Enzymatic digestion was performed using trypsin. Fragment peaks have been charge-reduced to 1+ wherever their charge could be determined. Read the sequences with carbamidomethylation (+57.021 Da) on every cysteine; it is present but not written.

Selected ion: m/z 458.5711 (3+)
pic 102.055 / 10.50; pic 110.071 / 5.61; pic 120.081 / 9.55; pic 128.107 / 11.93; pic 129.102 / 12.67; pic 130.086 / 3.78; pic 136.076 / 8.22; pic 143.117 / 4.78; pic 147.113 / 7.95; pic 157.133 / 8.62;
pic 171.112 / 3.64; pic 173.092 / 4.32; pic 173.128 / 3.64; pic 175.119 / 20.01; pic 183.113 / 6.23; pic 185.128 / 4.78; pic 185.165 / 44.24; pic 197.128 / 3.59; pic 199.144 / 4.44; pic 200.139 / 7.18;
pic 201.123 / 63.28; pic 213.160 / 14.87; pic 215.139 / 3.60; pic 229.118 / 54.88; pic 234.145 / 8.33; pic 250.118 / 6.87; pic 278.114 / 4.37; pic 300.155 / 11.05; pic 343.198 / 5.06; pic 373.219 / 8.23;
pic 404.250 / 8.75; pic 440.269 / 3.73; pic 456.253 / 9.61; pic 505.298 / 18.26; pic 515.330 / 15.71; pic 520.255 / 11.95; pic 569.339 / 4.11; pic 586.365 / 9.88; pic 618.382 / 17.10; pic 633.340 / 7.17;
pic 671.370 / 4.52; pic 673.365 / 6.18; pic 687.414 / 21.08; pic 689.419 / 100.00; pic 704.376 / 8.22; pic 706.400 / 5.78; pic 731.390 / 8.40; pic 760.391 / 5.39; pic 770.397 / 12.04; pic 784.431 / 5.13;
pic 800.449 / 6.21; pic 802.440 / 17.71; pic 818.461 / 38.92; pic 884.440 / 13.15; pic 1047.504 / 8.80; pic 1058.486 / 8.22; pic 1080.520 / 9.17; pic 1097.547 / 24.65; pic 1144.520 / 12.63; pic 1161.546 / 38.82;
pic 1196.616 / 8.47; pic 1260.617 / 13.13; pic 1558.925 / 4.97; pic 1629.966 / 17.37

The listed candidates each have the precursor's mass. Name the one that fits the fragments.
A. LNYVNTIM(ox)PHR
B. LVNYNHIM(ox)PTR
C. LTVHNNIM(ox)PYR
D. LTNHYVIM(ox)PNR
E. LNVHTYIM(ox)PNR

It's B: LVNYNHIM(ox)PTR. Number of matched b and y ions: 4 for A, 10 for B, 3 for C, 3 for D and 3 for E.

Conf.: 99%
Annotation: 110.07 [Imm-H] | 136.08 [Imm-Y] | 175.12 [y1] | 185.17 [a2] | 213.16 [b2] | 373.22 [y3] | 456.25 [y4-CH4SO] | 520.26 [y4] | 569.34 [y5-CH4SO] | 633.34 [y5] | 706.40 [y6-CH4SO] | 770.40 [y6] | 884.44 [y7] | 1047.50 [y8] | 1080.52 [b9-H2O] | 1097.55 [y9-CH4SO] | 1144.52 [y9-NH3] | 1161.55 [y9] | 1196.62 [y10-CH4SO] | 1260.62 [y10]